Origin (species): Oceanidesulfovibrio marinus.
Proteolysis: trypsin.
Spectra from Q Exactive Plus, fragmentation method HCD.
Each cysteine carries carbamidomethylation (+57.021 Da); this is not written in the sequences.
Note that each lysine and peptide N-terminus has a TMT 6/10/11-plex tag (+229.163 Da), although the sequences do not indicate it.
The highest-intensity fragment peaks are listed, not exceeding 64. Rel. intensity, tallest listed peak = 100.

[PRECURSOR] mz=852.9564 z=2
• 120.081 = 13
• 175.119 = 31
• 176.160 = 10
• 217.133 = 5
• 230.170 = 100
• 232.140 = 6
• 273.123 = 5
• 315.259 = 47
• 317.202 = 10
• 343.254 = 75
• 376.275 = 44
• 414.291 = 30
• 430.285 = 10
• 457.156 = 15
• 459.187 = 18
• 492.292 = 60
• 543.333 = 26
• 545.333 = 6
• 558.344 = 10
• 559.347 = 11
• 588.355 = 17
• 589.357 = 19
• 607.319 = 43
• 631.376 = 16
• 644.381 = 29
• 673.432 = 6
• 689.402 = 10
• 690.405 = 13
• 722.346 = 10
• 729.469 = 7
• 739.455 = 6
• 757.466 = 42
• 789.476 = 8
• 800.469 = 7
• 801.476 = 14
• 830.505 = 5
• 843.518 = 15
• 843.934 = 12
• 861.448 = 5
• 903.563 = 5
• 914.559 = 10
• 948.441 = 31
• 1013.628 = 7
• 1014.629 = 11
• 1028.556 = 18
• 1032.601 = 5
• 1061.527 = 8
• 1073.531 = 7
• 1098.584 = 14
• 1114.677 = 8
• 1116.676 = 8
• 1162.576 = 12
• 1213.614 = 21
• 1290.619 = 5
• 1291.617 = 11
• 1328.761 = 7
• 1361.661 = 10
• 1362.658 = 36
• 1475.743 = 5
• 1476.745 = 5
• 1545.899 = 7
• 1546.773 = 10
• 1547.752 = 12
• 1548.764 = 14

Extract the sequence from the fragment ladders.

Precursor m/z = 852.9564, charge = 2+, neutral mass = 1703.898 Da.

y ladder, starting at 19.018 for water plus a proton, read from the C-terminus:
y1 175.119: +156.101 = R
y2 232.140: +57.021 = G
y4 492.292: +260.152 = a gap that may be F + L/I (this step gives no order)
y5 607.319: +115.027 = D
y6 722.346: +115.027 = D
y8 948.441: +226.095 = a gap that may be E + P (this step gives no order)
y9 1061.527: +113.086 = L/I
y10 1162.576: +101.049 = T
y11 1291.617: +129.041 = E
y12 1362.658: +71.041 = A
MH+ exceeds the last y ion by 342.25, corresponding to L/I with the terminal +229.16

b ions in order from the N-terminus, measured from a proton (1.007):
b1 343.254: +342.247 = L/I with the terminal +229.16
b2 414.291: +71.037 = A
b3 543.333: +129.042 = E
b4 644.381: +101.048 = T
b5 757.466: +113.085 = L/I
b(n) 1098.584: +341.118 = an unread stretch
b(n) 1213.614: +115.030 = D

Partial sequence: LAETL[gap 226.095]DD[gap 260.152]GR. Any L could be I.

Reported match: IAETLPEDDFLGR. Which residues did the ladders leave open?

226.095 = PE (calculated 226.095)
260.152 = FL (calculated 260.152)
Total: 1703.893 Da calculated, 1703.898 Da from the precursor.

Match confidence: 99%
Peak assignments:
175.119  y1
232.140  y2
492.292  y4
607.319  y5
722.346  y6
948.441  y8
1061.527  y9
1162.576  y10
1291.617  y11
1362.658  y12
343.254  b1
414.291  b2
543.333  b3
644.381  b4
757.466  b5
1098.584  b8
1213.614  b9
739.455  b5-H2O
315.259  a1
729.469  a5
457.156  internal PEDD
120.081  Imm-F
230.170  whole tag